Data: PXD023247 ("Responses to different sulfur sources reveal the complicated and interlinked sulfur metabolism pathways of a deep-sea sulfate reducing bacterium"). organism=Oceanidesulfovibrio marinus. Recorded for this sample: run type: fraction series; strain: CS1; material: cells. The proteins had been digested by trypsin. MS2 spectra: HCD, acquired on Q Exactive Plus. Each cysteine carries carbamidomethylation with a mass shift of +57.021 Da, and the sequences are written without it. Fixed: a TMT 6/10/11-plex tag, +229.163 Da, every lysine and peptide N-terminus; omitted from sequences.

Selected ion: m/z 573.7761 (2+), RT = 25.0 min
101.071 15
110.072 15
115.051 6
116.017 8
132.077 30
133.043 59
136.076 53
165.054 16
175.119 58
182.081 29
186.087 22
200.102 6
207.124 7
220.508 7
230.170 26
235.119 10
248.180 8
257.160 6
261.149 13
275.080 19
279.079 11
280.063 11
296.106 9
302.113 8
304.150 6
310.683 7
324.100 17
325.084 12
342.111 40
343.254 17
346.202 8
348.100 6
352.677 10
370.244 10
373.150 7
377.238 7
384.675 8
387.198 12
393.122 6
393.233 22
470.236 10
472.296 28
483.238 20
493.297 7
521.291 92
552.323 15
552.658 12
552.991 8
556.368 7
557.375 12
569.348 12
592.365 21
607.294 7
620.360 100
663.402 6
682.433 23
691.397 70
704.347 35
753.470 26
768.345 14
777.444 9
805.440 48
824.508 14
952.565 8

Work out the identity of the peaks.
182.081 = y1, 342.111 = y2, 393.233 = b1, 521.291 = b2, 620.360 = b3, 691.397 = b4, 805.440 = b5, 324.100 = y2-H2O, 493.297 = a2, 592.365 = a3, 663.402 = a4, 777.444 = a5, 101.071 = Imm-Q, 133.043 = Imm-C(cam), 136.076 = Imm-Y, 230.170 = whole tag

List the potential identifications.
YQVANCY (confidence 0.99)

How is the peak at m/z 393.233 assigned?
m/z: 393.233 | Ion: b1 | Description: the first residue (Y), charge 1+